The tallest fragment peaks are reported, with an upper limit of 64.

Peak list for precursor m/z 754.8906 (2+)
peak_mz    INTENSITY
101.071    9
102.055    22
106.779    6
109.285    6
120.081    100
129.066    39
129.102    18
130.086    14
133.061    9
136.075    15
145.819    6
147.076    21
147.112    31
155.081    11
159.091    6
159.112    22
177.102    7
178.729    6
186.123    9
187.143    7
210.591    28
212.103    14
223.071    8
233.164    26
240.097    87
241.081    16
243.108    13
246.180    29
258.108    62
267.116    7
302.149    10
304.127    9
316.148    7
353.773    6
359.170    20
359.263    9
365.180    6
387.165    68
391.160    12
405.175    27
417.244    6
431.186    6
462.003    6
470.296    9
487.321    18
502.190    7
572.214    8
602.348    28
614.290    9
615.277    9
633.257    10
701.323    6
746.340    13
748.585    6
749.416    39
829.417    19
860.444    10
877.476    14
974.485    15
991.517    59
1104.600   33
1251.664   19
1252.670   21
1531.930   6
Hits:
- EQFLNQFDQIVK	firm
Modifications: none; Molecular formula: C69H105N17O21; Error: -0.3 ppm; Explained intensity: 66%; Backbone bonds with an ion: 10 of 11; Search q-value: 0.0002; Observed mass: 1507.767 Da; Order not fixed by the main ion series: E1-Q2
Fragment assignments: y(1) at 147.112, y(2) at 246.180, y(3) at 359.263, y(4) at 487.321, y(5) at 602.348, y(6) at 749.416, y(7) at 877.476, y(8) at 991.517, y(9) at 1104.600, y(10) at 1251.664, b(2) at 258.108, b(3) at 405.175, y(1)-H2O at 129.102, y(1)-NH3 at 130.086, y(4)-NH3 at 470.296, y(7)-NH3 at 860.444, y(8)-NH3 at 974.485, b(2)-H2O at 240.097, b(2)-NH3 at 241.081, b(3)-H2O at 387.165, b(5)-H2O at 614.290, b(5)-NH3 at 615.277, a(1) at 102.055, int. NQ at 243.108, int. QFD at 391.160, immonium Q at 101.071, immonium F at 120.081, y(10)+i at 1252.670

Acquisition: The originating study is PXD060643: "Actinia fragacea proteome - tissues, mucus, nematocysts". Species: Actinia fragacea. Recorded for this sample: material: nematocysts; extract: SDT buffer protein extract, trypsin digest. enzyme=trypsin. The instrument was Q Exactive HF.